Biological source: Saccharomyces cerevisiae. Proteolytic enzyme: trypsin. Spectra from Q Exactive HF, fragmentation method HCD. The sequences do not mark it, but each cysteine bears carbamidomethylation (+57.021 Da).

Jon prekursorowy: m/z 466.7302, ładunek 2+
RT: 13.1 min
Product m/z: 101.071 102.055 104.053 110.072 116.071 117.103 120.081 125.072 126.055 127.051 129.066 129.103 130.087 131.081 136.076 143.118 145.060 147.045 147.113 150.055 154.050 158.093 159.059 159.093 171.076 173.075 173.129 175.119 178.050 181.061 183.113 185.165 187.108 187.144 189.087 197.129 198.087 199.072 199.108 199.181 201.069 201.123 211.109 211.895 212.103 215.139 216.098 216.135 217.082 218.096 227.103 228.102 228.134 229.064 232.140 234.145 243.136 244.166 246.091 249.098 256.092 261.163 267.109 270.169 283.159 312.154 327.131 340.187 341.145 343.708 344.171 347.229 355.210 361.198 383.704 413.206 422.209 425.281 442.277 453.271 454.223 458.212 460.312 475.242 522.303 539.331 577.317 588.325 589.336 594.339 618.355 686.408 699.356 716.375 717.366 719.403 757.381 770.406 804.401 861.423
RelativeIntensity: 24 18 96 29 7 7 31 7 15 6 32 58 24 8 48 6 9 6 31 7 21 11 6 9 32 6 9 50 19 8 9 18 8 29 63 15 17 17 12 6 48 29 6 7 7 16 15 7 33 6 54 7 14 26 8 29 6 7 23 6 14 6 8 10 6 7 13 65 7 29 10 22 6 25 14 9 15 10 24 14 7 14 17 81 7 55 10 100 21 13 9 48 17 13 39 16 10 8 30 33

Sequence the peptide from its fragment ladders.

The neutral mass is 931.446 Da for the 2+ precursor at m/z 466.7302.

The y series goes from the C-terminus, and its starting value is water plus a proton (19.018):
y1 175.119: +156.101 = R
y2 361.198: +186.079 = W
y3 475.242: +114.044 = N
y4 588.325: +113.083 = L/I
y5 717.366: +129.041 = E
y6 804.401: +87.035 = S
y7 861.423: +57.022 = G
MH+ - last y ion: 71.03 = A

Series: b; read from: N-terminus; start: a proton (1.007):
b(n) 129.066: +128.059 = a gap consistent with Q, or A + G
b(n) 216.098: +87.032 = S

The peptide in the match is AGSEINWR, at 931.451 Da by calculation. The masses do not tell L from I, so that choice is not read from the ladders.

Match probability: 90%
Marked peaks:
a2 101.071
immonium E 102.055
b2 129.066
y1-NH3 158.093
immonium W 159.093
y1 175.119
b3-H2O 198.087
b3 216.098
b4-H2O 327.131
y2-NH3 344.171
y2 361.198
y7-H2O++ 422.209
y3 475.242
y4 588.325
y5-H2O 699.356
y5 717.366
y6 804.401
y7 861.423